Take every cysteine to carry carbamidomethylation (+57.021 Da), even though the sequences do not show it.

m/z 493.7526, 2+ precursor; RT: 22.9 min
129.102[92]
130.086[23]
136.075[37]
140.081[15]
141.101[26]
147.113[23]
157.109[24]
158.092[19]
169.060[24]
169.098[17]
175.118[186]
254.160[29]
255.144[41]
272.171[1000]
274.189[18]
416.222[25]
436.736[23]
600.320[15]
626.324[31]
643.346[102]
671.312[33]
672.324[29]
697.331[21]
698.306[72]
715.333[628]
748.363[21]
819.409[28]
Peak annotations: 175.118 (y1 +R) | 272.171 (y2 +P) | 672.324 (y6) | 416.222 (b4) | 715.333 (b7 +PSD) | 157.109 (y1-H2O) | 158.092 (y1-NH3) | 254.160 (y2-H2O) | 255.144 (y2-NH3) | 697.331 (b7-H2O) | 698.306 (b7-NH3)
Rank 1: RTGTPSDPR
Match probability: 99%
Mods: none
Monoisotopic mass: 985.4941 Da
Mass error: -3.5 ppm
Protein: Catenin delta 1 (Ctnnd1, A0ABK0LIE1)
Position in protein: 307-315

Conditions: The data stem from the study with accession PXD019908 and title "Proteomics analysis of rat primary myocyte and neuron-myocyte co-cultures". Source organism: Rattus norvegicus. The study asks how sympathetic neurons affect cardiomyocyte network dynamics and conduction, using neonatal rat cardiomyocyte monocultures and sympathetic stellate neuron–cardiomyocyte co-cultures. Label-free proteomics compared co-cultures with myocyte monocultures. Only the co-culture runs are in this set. Protein digestion was performed with trypsin. For these measurements the instrument was Q Exactive.